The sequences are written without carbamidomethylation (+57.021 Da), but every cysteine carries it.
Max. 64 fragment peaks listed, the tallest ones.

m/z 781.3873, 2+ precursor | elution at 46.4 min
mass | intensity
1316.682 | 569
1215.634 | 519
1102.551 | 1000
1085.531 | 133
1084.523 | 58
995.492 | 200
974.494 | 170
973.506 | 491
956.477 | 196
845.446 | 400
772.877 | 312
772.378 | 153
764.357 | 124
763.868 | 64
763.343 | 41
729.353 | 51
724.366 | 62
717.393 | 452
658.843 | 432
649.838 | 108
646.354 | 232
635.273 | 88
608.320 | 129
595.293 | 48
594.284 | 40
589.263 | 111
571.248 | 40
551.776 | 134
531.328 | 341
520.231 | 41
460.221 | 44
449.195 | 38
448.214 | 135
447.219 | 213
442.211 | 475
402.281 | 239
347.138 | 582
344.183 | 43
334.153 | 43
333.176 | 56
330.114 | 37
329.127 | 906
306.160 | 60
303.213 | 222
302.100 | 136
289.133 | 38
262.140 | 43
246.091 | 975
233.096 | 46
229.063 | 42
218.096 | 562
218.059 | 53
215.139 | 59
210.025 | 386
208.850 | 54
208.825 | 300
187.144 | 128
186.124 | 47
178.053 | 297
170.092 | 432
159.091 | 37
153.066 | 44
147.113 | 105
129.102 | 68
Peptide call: NMTIEQQADEVRK
Match confidence: confident, 99%
Monoisotopic mass: 1560.7566 Da
Matched intensity: 76%
Bond coverage: 12 of 12
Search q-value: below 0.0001
Protein's organism: Liquorilactobacillus hordei
Residues the ladder does not order: none
Ion assignments: {"1102.551": "y9", "246.091": "b2", "329.127": "b3-H2O", "347.138": "b3", "1316.682": "y11", "218.096": "a2", "1215.634": "y10", "973.506": "y8", "442.211": "b4-H2O", "717.393": "y6", "658.843": "y11(2+)", "845.446": "y7", "531.328": "y4", "772.877": "p-NH3(2+)", "402.281": "y3", "646.354": "y5", "303.213": "y2", "956.477": "y8-NH3", "772.378": "p-H2O(2+)", "551.776": "y9(2+)", "1085.531": "y9-NH3", "608.320": "y10(2+)", "187.144": "internal TI-CO", "589.263": "b5", "649.838": "y11-H2O(2+)", "147.113": "y1", "129.102": "y1-H2O", "724.366": "y12(2+)", "215.139": "internal TI", "1084.523": "y9-H2O", "233.096": "internal MT", "460.221": "b4", "344.183": "internal TIE", "229.063": "b2-NH3", "571.248": "b5-H2O", "330.114": "b3-NH3"}

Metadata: Cultures TCA-precipitated, acetone washed, urea lysis with glass-bead disruption, DTT reduction, chloroacetamide alkylation, trypsin digestion, C18 desalting; nanoLC C18 120 min gradient on Q Exactive HF, data-dependent HCD, label-free. Recorded for this sample: organism: Liquorilactobacillus hordei; strain: TMW 1.1822; material: whole culture cells; treatment: none (single culture); time: 10 hour; medium: water kefir medium. Protein cleavage by trypsin. For these measurements the instrument was Q Exactive HF and fragmentation was done by HCD.